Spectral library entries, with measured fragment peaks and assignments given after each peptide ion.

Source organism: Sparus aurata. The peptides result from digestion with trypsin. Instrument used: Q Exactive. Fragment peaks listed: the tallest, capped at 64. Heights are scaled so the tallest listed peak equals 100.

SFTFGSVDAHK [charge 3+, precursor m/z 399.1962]
84.045 6
84.081 8 immonium K-NH3
86.097 56
87.056 15
92.486 4
101.071 8
103.054 4
110.071 26 immonium H
113.071 4
120.081 100 immonium F
120.085 5
129.102 9 y1-H2O
130.086 4 y1-NH3
142.122 14
147.112 9 y1
152.107 5
155.081 4
156.077 5
158.092 6
159.091 5
162.091 14
175.119 12
176.106 11
177.102 4
187.144 23
196.553 5
197.129 4
203.118 4
207.112 71 a2
209.103 9
215.139 4
219.149 6
221.128 54
235.108 7 b2
249.122 8
254.149 4
260.106 6
266.160 8 y2-H2O
283.039 4
284.171 8 y2
288.133 4
305.160 5
306.121 6
307.835 4
315.505 4
324.129 5 int DAH
341.217 4
355.207 4 y3
376.198 4
442.251 4
470.234 12 y4
524.263 5
539.256 5
567.249 4
581.285 38
656.332 5 y6
664.316 5
682.331 25
692.313 5
696.338 5
697.336 7
713.355 20 y7
786.231 5
898.302 4
Assignment confidence: 0.99